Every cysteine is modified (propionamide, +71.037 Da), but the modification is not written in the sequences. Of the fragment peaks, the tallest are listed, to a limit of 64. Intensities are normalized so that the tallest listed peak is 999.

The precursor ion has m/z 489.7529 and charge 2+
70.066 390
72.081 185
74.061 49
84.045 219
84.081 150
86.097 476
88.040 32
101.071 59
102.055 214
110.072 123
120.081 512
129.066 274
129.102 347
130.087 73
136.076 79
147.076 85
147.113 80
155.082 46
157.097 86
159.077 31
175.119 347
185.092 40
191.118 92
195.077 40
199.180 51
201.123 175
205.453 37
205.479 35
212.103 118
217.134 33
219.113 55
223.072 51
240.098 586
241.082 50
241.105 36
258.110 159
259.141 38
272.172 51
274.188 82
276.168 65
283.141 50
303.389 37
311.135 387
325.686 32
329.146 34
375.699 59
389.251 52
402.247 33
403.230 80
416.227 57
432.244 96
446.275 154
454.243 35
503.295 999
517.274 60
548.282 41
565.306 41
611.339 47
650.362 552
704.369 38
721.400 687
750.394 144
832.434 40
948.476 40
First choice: EQAFGGLTR, probability 0.99
Mods: none; Chemical formula: C42H67N13O14; Monoisotopic mass: 977.4930 Da; Backbone bonds with an ion: 7 of 8; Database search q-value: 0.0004; Measured neutral mass: 977.491 Da; Order not fixed by the main ion series: E1-Q2
Labelled peaks:
70.066 390 ?
72.081 185 ?
74.061 49 imm. T
84.045 219 imm. E-H2O
84.081 150 ?
86.097 476 imm. L/I
88.040 32 ?
101.071 59 imm. Q
102.055 214 a1
110.072 123 ?
120.081 512 imm. F
129.066 274 ?
129.102 347 ?
130.087 73 ?
136.076 79 ?
147.076 85 ?
147.113 80 ?
155.082 46 ?
157.097 86 ?
159.077 31 ?
175.119 347 y1
185.092 40 ?
191.118 92 internal-AF-CO
195.077 40 ?
199.180 51 ?
201.123 175 ?
205.453 37 ?
205.479 35 ?
212.103 118 ?
217.134 33 ?
219.113 55 internal-AF
223.072 51 ?
240.098 586 b2-H2O
241.082 50 b2-NH3
241.105 36 ?
258.110 159 b2
259.141 38 y2-NH3
272.172 51 ?
274.188 82 ?
276.168 65 y2
283.141 50 ?
303.389 37 ?
311.135 387 b3-H2O
325.686 32 y6²⁺
329.146 34 b3
375.699 59 ?
389.251 52 y3
402.247 33 ?
403.230 80 ?
416.227 57 y8-H2O²⁺
432.244 96 ?
446.275 154 y4
454.243 35 ?
503.295 999 y5
517.274 60 ?
548.282 41 ?
565.306 41 ?
611.339 47 ?
650.362 552 y6
704.369 38 y7-NH3
721.400 687 y7
750.394 144 ?
832.434 40 y8-NH3
948.476 40 ?

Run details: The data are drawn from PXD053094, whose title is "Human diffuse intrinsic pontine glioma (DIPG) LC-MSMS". Sample species: Homo sapiens. The protease here was trypsin. Recorded with HCD fragmentation (instrument: Q Exactive HF).